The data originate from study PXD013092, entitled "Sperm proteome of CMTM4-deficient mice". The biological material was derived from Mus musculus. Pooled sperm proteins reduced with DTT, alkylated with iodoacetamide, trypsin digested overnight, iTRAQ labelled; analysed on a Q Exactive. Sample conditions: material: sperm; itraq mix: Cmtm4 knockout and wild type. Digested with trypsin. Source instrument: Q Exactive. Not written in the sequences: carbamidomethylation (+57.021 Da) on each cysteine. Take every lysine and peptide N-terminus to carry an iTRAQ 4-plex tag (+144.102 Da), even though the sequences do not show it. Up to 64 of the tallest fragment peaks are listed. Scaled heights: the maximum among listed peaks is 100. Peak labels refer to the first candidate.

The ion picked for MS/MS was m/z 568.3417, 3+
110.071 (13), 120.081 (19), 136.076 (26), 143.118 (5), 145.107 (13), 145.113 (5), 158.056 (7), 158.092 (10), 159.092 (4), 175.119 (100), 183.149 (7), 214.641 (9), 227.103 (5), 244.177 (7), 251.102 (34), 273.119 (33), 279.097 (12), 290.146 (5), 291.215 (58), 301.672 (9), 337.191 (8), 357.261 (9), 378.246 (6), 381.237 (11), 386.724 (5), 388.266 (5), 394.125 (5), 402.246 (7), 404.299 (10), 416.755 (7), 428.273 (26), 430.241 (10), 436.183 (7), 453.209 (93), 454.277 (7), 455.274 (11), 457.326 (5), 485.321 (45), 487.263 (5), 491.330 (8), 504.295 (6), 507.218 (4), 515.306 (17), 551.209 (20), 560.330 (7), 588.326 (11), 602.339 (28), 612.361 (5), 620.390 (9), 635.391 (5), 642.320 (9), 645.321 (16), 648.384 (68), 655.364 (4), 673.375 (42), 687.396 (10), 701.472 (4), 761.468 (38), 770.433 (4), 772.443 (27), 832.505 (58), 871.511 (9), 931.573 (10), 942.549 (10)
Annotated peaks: 648.384 [b4]; 291.215 [y1]; 832.505 [b6]; 485.321 [b3]; 673.375 [y5]; 761.468 [b5]; 602.339 [y4]; 772.443 [y6]; 136.076 [Y immonium]; 428.273 [y2]; 515.306 [y3]; 110.071 [H immonium]; 942.549 [y8]; 931.573 [b7]; 214.641 [y2++]; 357.261 [b2]; 871.511 [y7]; 301.672 [y4++]; 620.390 [a4]; 337.191 [y5++]; 244.177 [b1]; 457.326 [a3]; 386.724 [y6++]; 655.364 [y5-H2O]
Candidate: VIQYLAVVASSHK (confident)
Elemental formula: C73[13C]6H131N19[15N]2O20 | Precursor mass error: +0.7 ppm | Share of listed intensity explained: 49% | Bond coverage: 12 of 12 | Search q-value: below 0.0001 | Protein: Myosin-11 (Myh11, O08638) | Precursor neutral mass: 1702.003 Da | Residues whose order the peaks leave open: none